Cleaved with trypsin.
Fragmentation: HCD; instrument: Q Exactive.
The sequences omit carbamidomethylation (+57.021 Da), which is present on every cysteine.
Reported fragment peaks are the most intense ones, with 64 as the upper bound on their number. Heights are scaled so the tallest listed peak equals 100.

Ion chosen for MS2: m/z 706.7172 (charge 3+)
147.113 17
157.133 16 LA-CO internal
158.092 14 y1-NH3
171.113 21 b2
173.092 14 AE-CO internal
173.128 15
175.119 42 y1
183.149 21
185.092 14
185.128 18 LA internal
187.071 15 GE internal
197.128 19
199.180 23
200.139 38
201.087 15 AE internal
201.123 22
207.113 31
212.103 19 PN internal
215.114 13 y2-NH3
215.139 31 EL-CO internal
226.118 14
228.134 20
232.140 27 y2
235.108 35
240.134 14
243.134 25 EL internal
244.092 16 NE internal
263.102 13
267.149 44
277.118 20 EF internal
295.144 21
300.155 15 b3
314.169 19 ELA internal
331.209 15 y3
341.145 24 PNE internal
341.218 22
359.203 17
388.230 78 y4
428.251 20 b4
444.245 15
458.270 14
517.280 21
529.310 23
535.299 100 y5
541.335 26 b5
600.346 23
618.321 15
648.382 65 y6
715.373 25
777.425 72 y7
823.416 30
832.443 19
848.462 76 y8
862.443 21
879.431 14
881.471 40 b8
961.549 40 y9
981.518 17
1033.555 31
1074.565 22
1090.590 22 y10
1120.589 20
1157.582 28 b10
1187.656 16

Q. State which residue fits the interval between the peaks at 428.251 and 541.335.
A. gap=113.084; residue=leucine or isoleucine (L/I); residue mass=113.084

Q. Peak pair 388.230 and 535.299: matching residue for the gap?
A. For a gap of 147.069, the match is phenylalanine (F), with residue mass 147.068.

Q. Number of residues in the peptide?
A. Peptide length = 19 residues.

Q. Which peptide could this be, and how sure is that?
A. IGEKLPNEFELAELFGVGR
How sure: 99%

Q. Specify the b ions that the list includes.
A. b2, b3, b4, b5, b8 and b10.

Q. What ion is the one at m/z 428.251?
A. The ion observed at m/z 428.251 is b4. It represents the first 4 residues (IGEK), charge 1+.

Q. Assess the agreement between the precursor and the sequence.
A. Expected m/z 706.7125; deviation +6.6 ppm.